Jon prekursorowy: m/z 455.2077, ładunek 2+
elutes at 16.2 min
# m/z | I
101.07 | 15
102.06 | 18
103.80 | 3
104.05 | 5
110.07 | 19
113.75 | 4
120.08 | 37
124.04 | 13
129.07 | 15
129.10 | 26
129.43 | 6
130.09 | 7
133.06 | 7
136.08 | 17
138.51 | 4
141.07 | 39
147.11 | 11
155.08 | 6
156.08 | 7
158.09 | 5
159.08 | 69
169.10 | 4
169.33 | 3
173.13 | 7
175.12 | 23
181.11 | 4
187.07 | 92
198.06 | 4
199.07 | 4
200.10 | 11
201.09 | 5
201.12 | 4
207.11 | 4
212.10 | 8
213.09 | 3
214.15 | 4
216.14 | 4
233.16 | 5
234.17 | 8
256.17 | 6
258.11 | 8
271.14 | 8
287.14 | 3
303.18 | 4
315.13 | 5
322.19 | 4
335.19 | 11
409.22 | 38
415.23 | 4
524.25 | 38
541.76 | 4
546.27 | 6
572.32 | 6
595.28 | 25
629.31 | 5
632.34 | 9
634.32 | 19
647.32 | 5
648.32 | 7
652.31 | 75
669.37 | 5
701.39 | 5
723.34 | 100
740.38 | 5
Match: GEAGADSFR, 0.99
Mods: none | Calculated mass: 908.3988 Da | Matched intensity: 63% | Bonds covered: 7 of 8 | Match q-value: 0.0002 | Protein match: ESX-3 secretion system protein EccC3 (eccC3, P9WNA9) | Precursor neutral mass: 908.401 Da
Marked peaks: 723.34 is y7+; 187.07 is b2+; 652.31 is y6+; 159.08 is a2+; 409.22 is y3+; 524.25 is y4+; 120.08 is F immonium; 595.28 is y5+; 175.12 is y1+; 102.06 is E immonium; 101.07 is int(AG-CO); 129.07 is int(AG); 200.10 is int(AGA); 258.11 is b3+; 315.13 is b4+; 201.09 is int(EA); 158.09 is y1-NH3+; 322.19 is y2+; 287.14 is a4+

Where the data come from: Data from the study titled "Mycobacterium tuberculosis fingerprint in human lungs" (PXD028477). The study covers Homo sapiens and Mycobacterium tuberculosis H37Rv. Experimental condition: material: exhaled breath condensate; extract: total protein, trypsin digest. Proteins were digested with trypsin. Spectra were acquired on Q Exactive HF-X.